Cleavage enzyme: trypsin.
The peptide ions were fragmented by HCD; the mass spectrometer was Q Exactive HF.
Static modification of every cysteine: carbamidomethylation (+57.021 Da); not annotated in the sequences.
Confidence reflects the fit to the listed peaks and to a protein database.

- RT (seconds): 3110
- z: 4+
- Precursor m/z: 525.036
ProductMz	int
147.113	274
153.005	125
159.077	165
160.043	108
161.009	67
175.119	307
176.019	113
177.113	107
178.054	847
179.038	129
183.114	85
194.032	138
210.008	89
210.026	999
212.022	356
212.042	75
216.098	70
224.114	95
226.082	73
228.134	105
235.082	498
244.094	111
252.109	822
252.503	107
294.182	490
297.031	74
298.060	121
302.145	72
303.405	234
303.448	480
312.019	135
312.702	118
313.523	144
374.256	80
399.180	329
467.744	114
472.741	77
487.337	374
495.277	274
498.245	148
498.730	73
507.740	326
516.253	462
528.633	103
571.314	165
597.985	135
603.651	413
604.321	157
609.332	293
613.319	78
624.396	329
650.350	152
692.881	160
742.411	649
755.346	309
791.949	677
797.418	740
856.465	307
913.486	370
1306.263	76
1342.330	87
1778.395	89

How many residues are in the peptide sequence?
18 residues.

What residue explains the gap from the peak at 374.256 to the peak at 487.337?
Taking the difference yields 113.081, in agreement with leucine or isoleucine (L/I), residue mass 113.084.

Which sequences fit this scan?
SAINEVVTRECTIHLAKR (prob. 0.99)

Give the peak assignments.
* 159.077 = b2
* 175.119 = y1
* 312.702 = y5(2+)
* 374.256 = y3
* 487.337 = y4
* 495.277 = y12(3+)
* 571.314 = y14(3+)
* 609.332 = y15(3+)
* 624.396 = y5
* 692.881 = y11(2+)
* 742.411 = y12(2+)
* 791.949 = y13(2+)
* 797.418 = b8-17
* 856.465 = y14(2+)
* 913.486 = y15(2+)